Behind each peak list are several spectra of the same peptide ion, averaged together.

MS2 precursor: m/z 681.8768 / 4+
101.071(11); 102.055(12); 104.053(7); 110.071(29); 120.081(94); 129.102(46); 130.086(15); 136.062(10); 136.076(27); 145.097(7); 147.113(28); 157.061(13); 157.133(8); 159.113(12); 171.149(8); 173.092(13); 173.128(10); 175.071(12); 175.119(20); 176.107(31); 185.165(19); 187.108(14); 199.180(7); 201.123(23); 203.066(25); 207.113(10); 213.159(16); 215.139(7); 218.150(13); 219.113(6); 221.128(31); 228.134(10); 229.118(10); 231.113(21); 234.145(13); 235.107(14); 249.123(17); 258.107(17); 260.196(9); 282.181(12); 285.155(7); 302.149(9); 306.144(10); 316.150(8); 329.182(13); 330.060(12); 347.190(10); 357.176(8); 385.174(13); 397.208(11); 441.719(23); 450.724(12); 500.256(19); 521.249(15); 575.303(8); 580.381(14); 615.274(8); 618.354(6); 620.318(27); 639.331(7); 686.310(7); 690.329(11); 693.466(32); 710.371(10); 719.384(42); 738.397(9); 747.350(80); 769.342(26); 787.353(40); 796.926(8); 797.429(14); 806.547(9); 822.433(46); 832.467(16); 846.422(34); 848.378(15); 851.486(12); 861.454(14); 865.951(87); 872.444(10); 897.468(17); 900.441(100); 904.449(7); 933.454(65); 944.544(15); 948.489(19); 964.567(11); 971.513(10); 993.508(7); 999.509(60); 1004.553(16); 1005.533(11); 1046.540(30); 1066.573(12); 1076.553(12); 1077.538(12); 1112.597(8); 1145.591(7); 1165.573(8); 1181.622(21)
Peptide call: AGKPLLIIAEDVEGEALATLVVN[+0.9840]TMR
Probability: 60%
Peak assignments: a2 (101.07), immonium E (102.06), immonium M (104.05), b3-H2O^2 (120.08), y1 (175.12), b6-NH3^2 (282.18), y5-H2O^2 (302.15), b6 (580.38), b7 (693.47), b8 (806.55), y9 (1005.53)

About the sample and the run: Taxonomy: Escherichia coli. Precursors were fragmented using HCD.